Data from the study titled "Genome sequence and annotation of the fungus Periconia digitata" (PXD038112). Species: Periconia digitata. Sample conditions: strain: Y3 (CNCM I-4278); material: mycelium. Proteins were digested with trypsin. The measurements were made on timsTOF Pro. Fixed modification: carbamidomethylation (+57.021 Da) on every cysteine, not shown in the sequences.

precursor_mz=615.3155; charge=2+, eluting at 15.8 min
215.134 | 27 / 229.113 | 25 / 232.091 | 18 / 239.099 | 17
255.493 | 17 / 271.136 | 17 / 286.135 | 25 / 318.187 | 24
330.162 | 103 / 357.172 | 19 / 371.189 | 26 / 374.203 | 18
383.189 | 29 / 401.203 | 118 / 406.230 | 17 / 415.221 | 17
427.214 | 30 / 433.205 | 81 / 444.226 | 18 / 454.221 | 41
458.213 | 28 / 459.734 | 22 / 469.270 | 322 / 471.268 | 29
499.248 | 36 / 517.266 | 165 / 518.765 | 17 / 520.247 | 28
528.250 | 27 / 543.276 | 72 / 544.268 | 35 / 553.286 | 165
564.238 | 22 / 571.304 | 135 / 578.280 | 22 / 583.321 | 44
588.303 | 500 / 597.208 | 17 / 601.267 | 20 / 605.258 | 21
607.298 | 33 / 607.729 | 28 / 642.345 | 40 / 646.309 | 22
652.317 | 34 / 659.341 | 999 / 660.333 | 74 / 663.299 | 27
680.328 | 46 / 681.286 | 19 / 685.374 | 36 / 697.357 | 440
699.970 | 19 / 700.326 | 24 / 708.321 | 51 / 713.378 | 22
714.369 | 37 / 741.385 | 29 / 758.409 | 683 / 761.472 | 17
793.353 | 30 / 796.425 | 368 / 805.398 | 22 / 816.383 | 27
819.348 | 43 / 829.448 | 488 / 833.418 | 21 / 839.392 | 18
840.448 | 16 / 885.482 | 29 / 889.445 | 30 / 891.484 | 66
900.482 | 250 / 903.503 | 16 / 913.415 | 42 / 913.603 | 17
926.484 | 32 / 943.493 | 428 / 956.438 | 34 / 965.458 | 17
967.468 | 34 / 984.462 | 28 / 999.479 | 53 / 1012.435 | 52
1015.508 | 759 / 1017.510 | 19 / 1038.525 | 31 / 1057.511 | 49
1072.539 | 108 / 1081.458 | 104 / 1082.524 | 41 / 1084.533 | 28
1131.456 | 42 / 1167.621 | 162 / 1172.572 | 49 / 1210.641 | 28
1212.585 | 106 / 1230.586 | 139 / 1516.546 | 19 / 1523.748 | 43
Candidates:
#1 TLDAAVAAAQNGK [90%]
Modifications: none; Mass error: -20.1 ppm; Share of listed intensity explained: 52%; Cleavages seen: 7 of 12; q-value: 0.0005; Taxon: Periconia digitata; Stretches of unproven order: T1-L2, A9-K13
Identified fragments: b2 (215.134); internal-AAQ (271.136); b3 (330.162); internal-DAAV (357.172); y8-NH3++ (371.189); b4-H2O (383.189); b4 (401.203); y9++ (415.221); b5-H2O (454.221); y11-H2O++ (499.248); y5 (517.266); b6-H2O (553.286); b6 (571.304); y6 (588.303); b7 (642.345); y7 (659.341); b8 (713.378); y8-NH3 (741.385); y8 (758.409); y9 (829.448); y10 (900.482); y11 (1015.508)
Likely also present: GVEFVNNPPQK, 2+, precursor 614.81. Ions: b3 (286.135); b4 (433.205); y4 (469.270); y6 (697.357); y7 (796.425); y8 (943.493); y9 (1072.539); b10 (1082.524)